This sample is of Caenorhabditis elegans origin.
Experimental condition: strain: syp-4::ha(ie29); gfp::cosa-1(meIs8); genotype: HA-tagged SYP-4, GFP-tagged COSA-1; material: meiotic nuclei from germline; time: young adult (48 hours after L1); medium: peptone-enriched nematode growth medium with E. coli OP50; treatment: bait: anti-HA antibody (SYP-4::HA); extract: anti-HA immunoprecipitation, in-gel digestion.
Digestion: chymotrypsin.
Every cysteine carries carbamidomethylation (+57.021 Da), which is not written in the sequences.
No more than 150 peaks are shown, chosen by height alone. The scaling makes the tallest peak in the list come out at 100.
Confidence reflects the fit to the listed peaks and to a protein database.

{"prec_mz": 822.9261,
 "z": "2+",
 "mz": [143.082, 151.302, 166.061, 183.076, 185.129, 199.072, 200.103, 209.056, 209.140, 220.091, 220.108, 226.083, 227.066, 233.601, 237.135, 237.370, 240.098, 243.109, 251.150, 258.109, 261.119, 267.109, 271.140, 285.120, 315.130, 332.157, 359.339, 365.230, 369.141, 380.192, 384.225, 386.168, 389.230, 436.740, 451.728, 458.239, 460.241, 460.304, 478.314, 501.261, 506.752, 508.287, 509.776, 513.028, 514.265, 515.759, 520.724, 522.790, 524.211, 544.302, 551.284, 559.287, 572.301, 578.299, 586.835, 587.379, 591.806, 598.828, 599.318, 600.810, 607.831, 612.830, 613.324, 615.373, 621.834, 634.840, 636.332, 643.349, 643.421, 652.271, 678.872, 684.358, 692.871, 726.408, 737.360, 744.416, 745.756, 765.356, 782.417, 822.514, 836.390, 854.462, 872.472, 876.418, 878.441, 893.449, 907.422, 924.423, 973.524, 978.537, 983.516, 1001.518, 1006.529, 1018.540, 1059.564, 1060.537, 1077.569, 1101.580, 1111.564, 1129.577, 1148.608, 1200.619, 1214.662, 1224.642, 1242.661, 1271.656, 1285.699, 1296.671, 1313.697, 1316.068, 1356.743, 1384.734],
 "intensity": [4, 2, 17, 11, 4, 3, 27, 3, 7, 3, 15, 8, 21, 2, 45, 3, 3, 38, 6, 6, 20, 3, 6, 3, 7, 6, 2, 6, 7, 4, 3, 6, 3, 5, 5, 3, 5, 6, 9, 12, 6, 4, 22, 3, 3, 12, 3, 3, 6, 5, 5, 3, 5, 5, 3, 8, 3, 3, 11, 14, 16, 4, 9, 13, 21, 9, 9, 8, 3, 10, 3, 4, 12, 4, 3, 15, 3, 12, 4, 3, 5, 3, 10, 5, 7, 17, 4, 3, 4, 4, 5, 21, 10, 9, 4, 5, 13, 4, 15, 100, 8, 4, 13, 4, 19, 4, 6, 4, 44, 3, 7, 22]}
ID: VHKLHEQEQIAAQN
Est. probability: 99%
Modified residues: none
Theoretical neutral mass: 1643.8380 Da
Error: -0.2 ppm
Explained intensity: 60%
Cleavages seen: 11 of 13
Organism: Caenorhabditis elegans
Fragment assignments: 143.08 [int. AA] | 185.13 [int. IA] | 200.10 [int. AQ] | 209.14 [a2] | 237.14 [b2] | 240.10 [int. EQ-H2O] | 243.11 [y2-H2O] | 251.15 [int. LH] | 258.11 [int. EQ] | 261.12 [y2] | 267.11 [int. HE] | 271.14 [int. AAQ] | 315.13 [y3-NH3] | 332.16 [y3] | 365.23 [b3] | 380.19 [int. LHE] | 384.23 [int. QIAA] | 386.17 [y4-NH3] | 436.74 [b7^2+] | 460.30 [b4-H2O] | 478.31 [b4] | 501.26 [b8^2+] | 508.29 [int. KLHE] | 524.21 [int. HEQE] | 587.38 [a5] | 612.83 [b10-H2O^2+] | 613.32 [b10-NH3^2+] | 615.37 [b5] | 621.83 [b10^2+] | 684.36 [b12-NH3^2+] | 692.87 [b12^2+] | 726.41 [b6-H2O] | 744.42 [b6] | 854.46 [b7-H2O] | 872.47 [b7] | 973.52 [a8] | 983.52 [b8-H2O] | 1001.52 [b8] | 1101.58 [a9] | 1111.56 [b9-H2O] | 1129.58 [b9] | 1214.66 [a10] | 1224.64 [b10-H2O] | 1242.66 [b10] | 1285.70 [a11] | 1296.67 [b11-NH3] | 1313.70 [b11] | 1356.74 [a12] | 1384.73 [b12]